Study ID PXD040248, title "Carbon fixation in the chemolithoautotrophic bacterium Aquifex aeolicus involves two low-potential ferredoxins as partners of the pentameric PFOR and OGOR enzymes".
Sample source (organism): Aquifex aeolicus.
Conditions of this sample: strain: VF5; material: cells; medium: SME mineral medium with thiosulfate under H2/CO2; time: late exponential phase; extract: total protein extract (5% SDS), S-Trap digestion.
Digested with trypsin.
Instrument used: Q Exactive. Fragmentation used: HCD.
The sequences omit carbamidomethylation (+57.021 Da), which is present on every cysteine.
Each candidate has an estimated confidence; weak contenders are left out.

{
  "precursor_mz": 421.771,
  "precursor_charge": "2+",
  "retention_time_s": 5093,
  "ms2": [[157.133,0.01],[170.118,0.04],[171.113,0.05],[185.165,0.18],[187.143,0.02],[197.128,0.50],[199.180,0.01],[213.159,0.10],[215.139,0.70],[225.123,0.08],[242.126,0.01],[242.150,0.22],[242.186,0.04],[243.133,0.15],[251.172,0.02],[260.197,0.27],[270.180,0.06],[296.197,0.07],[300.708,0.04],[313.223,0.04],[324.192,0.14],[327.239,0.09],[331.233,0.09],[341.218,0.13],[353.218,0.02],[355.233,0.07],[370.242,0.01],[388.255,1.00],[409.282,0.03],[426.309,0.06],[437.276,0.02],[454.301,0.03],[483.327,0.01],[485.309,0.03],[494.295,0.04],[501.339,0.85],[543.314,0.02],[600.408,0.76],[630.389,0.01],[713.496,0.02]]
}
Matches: {"EIVLGALK": "confident, 99%"}
Backbone bonds with an ion: 6 of 7
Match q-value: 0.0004
From protein: DUF507 family protein (aq_1752, O67633)
Position in protein: 131-138
Taxon: Aquifex aeolicus
Observed mass: 841.527 Da
Peak annotations: 171.11: internal LG | 185.17: internal IV-CO | 213.16: internal IV | 215.14: a2 | 225.12: b2-H2O | 242.15: internal LGA | 242.19: y2-H2O | 243.13: b2 | 251.17: y5²⁺ | 260.20: y2 | 270.18: internal VLG | 300.71: y6²⁺ | 313.22: y3-H2O | 324.19: b3-H2O | 331.23: y3 | 341.22: internal VLGA | 355.23: internal LGAL | 370.24: y4-H2O | 388.26: y4 | 437.28: b4-H2O | 494.30: b5-H2O | 501.34: y5 | 600.41: y6 | 713.50: y7